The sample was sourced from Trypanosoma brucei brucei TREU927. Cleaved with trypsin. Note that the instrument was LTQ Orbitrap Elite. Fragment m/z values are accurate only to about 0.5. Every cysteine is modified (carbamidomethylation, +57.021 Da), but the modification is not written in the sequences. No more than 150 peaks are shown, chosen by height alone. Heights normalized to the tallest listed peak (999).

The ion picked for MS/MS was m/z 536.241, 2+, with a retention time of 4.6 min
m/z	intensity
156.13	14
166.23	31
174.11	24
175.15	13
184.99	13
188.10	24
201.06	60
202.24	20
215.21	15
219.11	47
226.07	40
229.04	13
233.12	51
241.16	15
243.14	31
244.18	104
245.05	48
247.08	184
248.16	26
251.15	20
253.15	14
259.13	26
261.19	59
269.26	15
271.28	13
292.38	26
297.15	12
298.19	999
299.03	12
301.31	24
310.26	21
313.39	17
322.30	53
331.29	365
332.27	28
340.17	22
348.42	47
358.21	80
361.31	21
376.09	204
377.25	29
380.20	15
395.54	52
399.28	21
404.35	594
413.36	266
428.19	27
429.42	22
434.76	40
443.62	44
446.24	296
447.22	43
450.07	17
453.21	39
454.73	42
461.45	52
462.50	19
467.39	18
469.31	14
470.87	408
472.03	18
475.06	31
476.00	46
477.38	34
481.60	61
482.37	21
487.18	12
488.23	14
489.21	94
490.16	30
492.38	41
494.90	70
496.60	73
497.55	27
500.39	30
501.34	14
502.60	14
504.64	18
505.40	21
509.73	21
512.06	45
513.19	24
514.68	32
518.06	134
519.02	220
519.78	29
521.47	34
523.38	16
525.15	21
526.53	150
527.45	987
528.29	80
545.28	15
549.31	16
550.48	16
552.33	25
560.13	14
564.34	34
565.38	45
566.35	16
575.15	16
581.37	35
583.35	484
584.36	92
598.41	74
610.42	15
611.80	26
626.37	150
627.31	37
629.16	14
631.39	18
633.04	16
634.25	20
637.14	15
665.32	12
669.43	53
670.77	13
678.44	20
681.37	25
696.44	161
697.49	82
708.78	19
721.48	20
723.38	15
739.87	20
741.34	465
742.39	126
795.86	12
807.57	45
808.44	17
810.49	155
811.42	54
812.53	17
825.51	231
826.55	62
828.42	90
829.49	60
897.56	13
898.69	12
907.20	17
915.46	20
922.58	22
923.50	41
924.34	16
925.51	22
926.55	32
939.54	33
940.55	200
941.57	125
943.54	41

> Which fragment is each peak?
{"244.18": "y2", "331.29": "y3", "446.24": "y4", "583.35": "y5", "696.44": "y6", "825.51": "y7", "413.36": "y7++", "940.55": "y8", "470.87": "y8++", "247.08": "b2", "376.09": "b3", "489.21": "b4", "626.37": "b5", "741.34": "b6", "828.42": "b7", "925.51": "b8", "565.38": "y5-H2O", "678.44": "y6-H2O", "404.35": "y7-H2O++", "923.50": "y8-NH3", "358.21": "b3-H2O", "219.11": "a2", "527.45": "parent-H2O++", "377.25": "b3 isotope", "447.22": "y4 isotope", "490.16": "b4 isotope", "584.36": "y5 isotope", "627.31": "b5 isotope", "697.49": "y6 isotope", "742.39": "b6 isotope", "826.55": "y7 isotope", "829.49": "b7 isotope", "924.34": "y8-NH3 isotope", "941.57": "y8 isotope"}

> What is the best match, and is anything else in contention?
MDELHDSPK 0.99